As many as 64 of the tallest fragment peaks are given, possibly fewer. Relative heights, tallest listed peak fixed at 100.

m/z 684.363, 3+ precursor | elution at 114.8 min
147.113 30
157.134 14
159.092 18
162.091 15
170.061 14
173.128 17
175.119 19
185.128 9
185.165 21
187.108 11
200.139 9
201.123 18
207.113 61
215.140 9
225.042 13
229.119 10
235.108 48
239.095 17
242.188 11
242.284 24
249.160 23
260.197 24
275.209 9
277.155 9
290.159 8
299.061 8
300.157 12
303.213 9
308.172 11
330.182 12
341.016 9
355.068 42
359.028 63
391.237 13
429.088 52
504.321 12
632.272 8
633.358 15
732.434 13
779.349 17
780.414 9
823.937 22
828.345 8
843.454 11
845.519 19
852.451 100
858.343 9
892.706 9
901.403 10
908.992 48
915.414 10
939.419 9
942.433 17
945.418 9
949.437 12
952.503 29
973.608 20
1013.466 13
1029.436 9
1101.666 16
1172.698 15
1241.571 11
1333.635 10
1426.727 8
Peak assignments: 147.113 = y1 +K; 260.197 = y2 +I; 391.237 = y3 +M; 504.321 = y4 +L; 633.358 = y5 +E; 732.434 = y6 +V; 845.519 = y7 +I; 973.608 = y8 +K; 1101.666 = y9 +Q; 1172.698 = y10 +A; 780.414 = y13++ +EEE; 823.937 = y14++ +S; 852.451 = y15++ +G; 908.992 = y16++ +L; 952.503 = y17++ +S; 235.108 = b2 +FS; 242.188 = y2-H2O; 843.454 = y15-H2O++; 330.182 = b3-H2O; 207.113 = a2; 173.128 = SL-CO internal; 201.123 = SL internal; 229.119 = VE internal
Hits:
1. FSLGSEEEAQKIVELMIK, probability 0.99
Mods: none
Elemental formula: C91H151N21O30S
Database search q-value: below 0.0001
Protein: Nitroreductase domain-containing protein (BATR1942_19600, A0ABM5M415)
Taxon: Bacillus atrophaeus
Observed mass: 2050.067 Da

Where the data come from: The sample comes from Bacillus atrophaeus ATCC 9372. Sample details: strain: ATCC 9372; material: spores; extract: SDS-PAGE single band, trypsin digest. The digesting enzyme was trypsin. Instrument used: Q Exactive HF.